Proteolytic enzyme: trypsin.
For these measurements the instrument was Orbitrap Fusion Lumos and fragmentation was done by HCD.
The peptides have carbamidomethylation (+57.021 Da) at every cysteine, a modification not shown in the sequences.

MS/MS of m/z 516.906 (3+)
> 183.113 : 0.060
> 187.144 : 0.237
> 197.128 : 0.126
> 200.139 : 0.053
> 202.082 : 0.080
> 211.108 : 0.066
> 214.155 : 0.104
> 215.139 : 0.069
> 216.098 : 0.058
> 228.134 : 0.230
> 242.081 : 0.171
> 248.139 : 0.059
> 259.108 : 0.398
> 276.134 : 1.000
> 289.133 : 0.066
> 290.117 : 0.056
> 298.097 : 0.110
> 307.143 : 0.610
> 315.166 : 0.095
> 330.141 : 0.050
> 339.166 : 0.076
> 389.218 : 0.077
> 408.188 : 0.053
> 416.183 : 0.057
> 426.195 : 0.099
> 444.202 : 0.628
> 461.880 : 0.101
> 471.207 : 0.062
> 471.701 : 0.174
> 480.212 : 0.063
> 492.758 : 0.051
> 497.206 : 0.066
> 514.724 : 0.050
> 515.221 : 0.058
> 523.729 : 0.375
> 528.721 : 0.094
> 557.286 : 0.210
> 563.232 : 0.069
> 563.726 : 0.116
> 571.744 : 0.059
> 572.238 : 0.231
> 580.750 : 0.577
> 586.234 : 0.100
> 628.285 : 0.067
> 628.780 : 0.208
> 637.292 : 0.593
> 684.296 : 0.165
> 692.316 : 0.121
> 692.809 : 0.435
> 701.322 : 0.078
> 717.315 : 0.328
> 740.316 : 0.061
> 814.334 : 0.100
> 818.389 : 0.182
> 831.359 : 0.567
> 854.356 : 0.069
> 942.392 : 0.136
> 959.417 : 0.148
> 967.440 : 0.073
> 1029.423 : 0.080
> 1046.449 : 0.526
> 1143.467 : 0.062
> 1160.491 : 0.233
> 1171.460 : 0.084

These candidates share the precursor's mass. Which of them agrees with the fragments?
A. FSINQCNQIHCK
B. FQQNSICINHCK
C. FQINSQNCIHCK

C; FQINSQNCIHCK.

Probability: 0.99
Annotated peaks: int(IN-CO) = 200.139 | int(NS) = 202.082 | int(SQ) = 216.098 | int(IN) = 228.134 | a2 = 248.139 | b2-NH3 = 259.108 | b2 = 276.134 | y2-H2O = 289.133 | y2-NH3 = 290.117 | int(HC) = 298.097 | y2 = 307.143 | int(INS) = 315.166 | int(NSQ) = 330.141 | b3 = 389.218 | y6²⁺ = 416.183 | y3-H2O = 426.195 | y3 = 444.202 | y7-NH3²⁺ = 471.701 | y7²⁺ = 480.212 | y8-H2O²⁺ = 514.724 | y8-NH3²⁺ = 515.221 | y8²⁺ = 523.729 | y4 = 557.286 | y9-H2O²⁺ = 571.744 | y9-NH3²⁺ = 572.238 | y9²⁺ = 580.750 | y10-H2O²⁺ = 628.285 | y10-NH3²⁺ = 628.780 | y10²⁺ = 637.292 | y11-H2O²⁺ = 692.316 | y11²⁺ = 701.322 | y5 = 717.315 | y6-NH3 = 814.334 | y6 = 831.359 | y7-NH3 = 942.392 | y7 = 959.417 | y8-NH3 = 1029.423 | y8 = 1046.449 | y9-NH3 = 1143.467 | y9 = 1160.491